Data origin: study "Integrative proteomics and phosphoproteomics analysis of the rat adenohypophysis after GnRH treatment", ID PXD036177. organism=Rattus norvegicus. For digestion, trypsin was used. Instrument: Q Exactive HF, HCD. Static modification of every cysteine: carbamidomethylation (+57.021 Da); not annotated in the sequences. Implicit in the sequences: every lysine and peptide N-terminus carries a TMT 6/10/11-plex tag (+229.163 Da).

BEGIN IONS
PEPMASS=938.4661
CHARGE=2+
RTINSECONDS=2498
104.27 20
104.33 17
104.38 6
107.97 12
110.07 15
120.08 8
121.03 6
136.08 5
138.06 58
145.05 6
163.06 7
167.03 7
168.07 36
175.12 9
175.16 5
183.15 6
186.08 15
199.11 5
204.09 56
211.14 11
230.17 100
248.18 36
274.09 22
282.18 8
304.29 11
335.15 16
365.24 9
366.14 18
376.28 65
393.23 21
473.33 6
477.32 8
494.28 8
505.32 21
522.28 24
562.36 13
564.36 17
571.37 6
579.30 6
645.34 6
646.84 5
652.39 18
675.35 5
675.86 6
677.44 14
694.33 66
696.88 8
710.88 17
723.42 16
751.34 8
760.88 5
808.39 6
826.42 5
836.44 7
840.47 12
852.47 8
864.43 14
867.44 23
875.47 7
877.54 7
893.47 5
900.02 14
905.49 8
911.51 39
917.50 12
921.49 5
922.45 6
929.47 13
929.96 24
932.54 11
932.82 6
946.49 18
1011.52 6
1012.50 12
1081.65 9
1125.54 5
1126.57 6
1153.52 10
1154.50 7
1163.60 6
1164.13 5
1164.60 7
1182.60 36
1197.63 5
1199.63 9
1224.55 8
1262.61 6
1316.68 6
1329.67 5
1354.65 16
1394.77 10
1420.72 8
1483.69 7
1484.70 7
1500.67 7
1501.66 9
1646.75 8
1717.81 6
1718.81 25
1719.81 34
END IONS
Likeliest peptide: YEGDGICEAFEK (confident)
Formula: C77[13C]8H128N16[15N]2O27S; Calculated mass: 1874.9126 Da; Mass error: +2.7 ppm; Bond coverage: 11 of 11; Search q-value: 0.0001; Protein: Pappalysin 2 (Pappa2, A0A0G2JU68); Residues: 1161-1172; Neutral mass: 1874.918 Da; Residues whose order the peaks leave open: none
Peak assignments: 230.17 [cleaved tag]; 694.33 [b4]; 376.28 [y1]; 1182.60 [y8]; 929.96 [prec-NH3^2]; 522.28 [b2]; 505.32 [y2]; 393.23 [b1]; 652.39 [y3]; 723.42 [y4]; 1354.65 [y10]; 864.43 [b6]; 929.47 [prec-H2O^2]; 1012.50 [y6]; 1153.52 [b8]; 365.24 [a1]; 852.47 [y5]; 494.28 [a2]; 120.08 [Imm-F]; 751.34 [b5]; 1224.55 [b9]; 1164.60 [y8-H2O]; 1484.70 [y11 13C]; 836.44 [a6]; 1500.67 [b11]; 1483.69 [y11]; 579.30 [b3]; 136.08 [Imm-Y]